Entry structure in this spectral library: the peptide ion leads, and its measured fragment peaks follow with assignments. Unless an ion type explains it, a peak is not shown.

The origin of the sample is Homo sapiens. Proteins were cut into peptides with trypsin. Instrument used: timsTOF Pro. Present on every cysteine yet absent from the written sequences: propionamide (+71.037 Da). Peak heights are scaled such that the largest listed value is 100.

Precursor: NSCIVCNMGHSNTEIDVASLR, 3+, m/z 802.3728
375.237 ... 15 (y3) | 376.130 ... 31 (b3) | 446.269 ... 20 (y4) | 545.341 ... 19 (y5) | 570.276 ... 11 (b5-H2O) | 588.282 ... 16 (b5) | 660.370 ... 29 (y6) | 773.459 ... 16 (y7) |
822.396 ... 19 (y15++) | 909.420 ... 46 (y16++) | 958.953 ... 100 (y17++) | 1015.490 ... 14 (y18++) | 1015.990 ... 29 (y18++ isotope) | 1102.524 ... 20 (y19++) | 1117.586 ... 13 (y10)
Reliability: firm, 99%

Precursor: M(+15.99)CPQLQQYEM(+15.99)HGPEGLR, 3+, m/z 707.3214
294.096 ... 21 (a2) | 456.720 ... 11 (y8++) | 483.200 ... 14 (b4-CH4SO) | 521.247 ... 18 (y9++) | 571.310 ... 17 (y5) | 600.288 ... 39 (y15+++) | 600.628 ... 48 (y15+++ isotope) | 602.772 ... 23 (y10++) |
628.336 ... 36 (y6) | 657.801 ... 14 (y11-H2O++) | 666.806 ... 18 (y11++) | 685.984 ... 32 (precursor-CH4SO+++) | 701.631 ... 13 (precursor-NH3+++) | 730.829 ... 23 (y12++) | 765.409 ... 19 (y7) | 787.381 ... 19 (y13++) |
867.933 ... 79 (y15-CH4SO++) | 899.930 ... 100 (y15++) | 986.960 ... 11 (y16++) | 1204.540 ... 11 (y10)
Reliability: firm, 99%

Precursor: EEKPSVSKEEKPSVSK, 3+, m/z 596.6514
369.172 ... 4 (b3-H2O) | 443.233 ... 5 (b8++) | 474.222 ... 6 (int(SKEE)) | 499.292 ... 8 (y5-H2O) | 516.299 ... 4 (y9++) | 517.297 ... 28 (y5) | 553.262 ... 6 (b5-H2O) | 553.635 ... 4 (y15+++) |
590.651 ... 100 (precursor-H2O+++) | 628.333 ... 13 (int(PSVSKE)) | 645.393 ... 8 (y6) | 652.331 ... 13 (b6-H2O) | 652.864 ... 20 (y12++) | 692.378 ... 7 (y13-H2O++) | 701.385 ... 74 (y13++) | 756.413 ... 4 (y7-H2O) |
757.370 ... 7 (b7) | 765.431 ... 5 (y14++) | 774.438 ... 27 (y7) | 885.461 ... 12 (b8) | 903.473 ... 22 (y8) | 1013.566 ... 4 (y9-H2O) | 1031.562 ... 6 (y9)
Reliability: firm, 99%

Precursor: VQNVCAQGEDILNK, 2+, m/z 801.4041
228.134 ... 23 (b2) | 342.181 ... 34 (b3) | 413.251 ... 18 (a4) | 441.244 ... 26 (b4) | 487.326 ... 12 (y4) | 581.277 ... 15 (y10++) | 602.359 ... 9 (y5) | 788.418 ... 58 (y7) |
792.383 ... 20 (precursor-H2O++) | 899.436 ... 16 (y8-NH3) | 916.470 ... 37 (y8) | 970.494 ... 10 (y9-NH3) | 987.511 ... 51 (y9) | 1161.553 ... 100 (y10) | 1260.624 ... 16 (y11) | 1374.653 ... 16 (y12)
Reliability: firm, 99%

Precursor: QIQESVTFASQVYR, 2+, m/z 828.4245
338.183 ... 11 (y2) | 352.198 ... 12 (b3-H2O) | 353.186 ... 28 (b3-NH3) | 370.209 ... 12 (b3) | 437.253 ... 11 (y3) | 481.241 ... 15 (b4-H2O) | 482.224 ... 30 (b4-NH3) | 499.252 ... 20 (b4) |
565.312 ... 15 (y4) | 568.272 ... 14 (b5-H2O) | 569.263 ... 23 (b5-NH3) | 586.284 ... 20 (b5) | 652.339 ... 45 (y5) | 667.342 ... 19 (b6-H2O) | 668.337 ... 11 (b6-NH3) | 698.848 ... 34 (y12-H2O++) |
707.854 ... 27 (y12++) | 723.377 ... 61 (y6) | 768.387 ... 6 (b7-H2O) | 769.380 ... 10 (b7-NH3) | 786.407 ... 11 (b7) | 819.417 ... 79 (precursor-H2O++) | 870.447 ... 53 (y7) | 971.492 ... 100 (y8) |
1070.558 ... 34 (y9) | 1157.590 ... 45 (y10) | 1286.634 ... 43 (y11) | 1414.693 ... 24 (y12)
Reliability: firm, 99%

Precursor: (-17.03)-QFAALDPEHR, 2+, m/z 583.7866
295.157 ... 4 (y2-NH3) | 302.151 ... 8 (a3) | 312.178 ... 12 (y2) | 330.148 ... 22 (b3) | 401.181 ... 22 (b4) | 441.223 ... 5 (y3) | 521.246 ... 6 (y4-NH3) | 538.274 ... 100 (y4) |
653.302 ... 38 (y5) | 766.387 ... 23 (y6) | 837.423 ... 25 (y7) | 891.443 ... 4 (y8-NH3) | 908.456 ... 5 (y8)
Reliability: firm, 99%